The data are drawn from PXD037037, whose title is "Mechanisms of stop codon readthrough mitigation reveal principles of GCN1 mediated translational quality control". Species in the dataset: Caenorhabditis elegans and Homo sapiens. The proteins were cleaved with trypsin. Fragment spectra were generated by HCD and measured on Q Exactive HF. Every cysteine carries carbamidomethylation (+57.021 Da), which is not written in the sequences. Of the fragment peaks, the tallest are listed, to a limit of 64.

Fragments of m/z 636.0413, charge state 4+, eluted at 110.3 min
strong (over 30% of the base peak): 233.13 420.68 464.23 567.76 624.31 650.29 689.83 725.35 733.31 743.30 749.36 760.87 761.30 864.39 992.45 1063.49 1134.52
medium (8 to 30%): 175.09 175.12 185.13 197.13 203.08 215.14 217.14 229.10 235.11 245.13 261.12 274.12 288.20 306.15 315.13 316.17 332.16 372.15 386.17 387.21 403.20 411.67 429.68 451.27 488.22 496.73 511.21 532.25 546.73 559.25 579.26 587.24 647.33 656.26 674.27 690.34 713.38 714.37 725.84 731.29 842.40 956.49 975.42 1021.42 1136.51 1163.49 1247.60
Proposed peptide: no confident match
Precursor neutral mass: 2540.136 Da